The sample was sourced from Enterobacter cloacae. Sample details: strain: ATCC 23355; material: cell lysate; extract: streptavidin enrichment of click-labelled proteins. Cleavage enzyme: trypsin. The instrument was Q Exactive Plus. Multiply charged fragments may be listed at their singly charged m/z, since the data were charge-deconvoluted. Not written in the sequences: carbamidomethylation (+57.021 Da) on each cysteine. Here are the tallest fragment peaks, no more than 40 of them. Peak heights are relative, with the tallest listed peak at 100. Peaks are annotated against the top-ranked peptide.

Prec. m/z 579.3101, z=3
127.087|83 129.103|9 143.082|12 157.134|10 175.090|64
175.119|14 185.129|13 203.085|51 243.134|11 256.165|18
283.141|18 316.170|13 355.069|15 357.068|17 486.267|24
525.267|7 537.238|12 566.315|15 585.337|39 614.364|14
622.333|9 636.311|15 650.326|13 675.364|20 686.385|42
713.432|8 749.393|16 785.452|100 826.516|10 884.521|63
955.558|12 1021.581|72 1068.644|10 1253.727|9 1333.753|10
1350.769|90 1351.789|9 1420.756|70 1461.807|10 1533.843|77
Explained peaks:
175.119	y(1)
585.337	y(5)
686.385	y(6)
785.452	y(7)
884.521	y(8)
1021.581	y(9)
675.364	y(12) 2+
1420.756	y(13)
1533.843	y(14)
203.085	b(2)
316.170	b(3)
566.315	y(10)-H2O 2+
175.090	a(2)
143.082	int(AA)
157.134	int(LA-CO)
185.129	int(LA)
243.134	int(LE)
256.165	int(LAA)
Interpretation: AMLAAEQHVVTPALER, probability 0.99
Modifications: none | Molecular formula: C75H126N22O23S | Error: -0.1 ppm | Intensity explained: 63% | Backbone bonds with an ion: 9 of 15 | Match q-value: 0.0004 | Observed mass: 1734.908 Da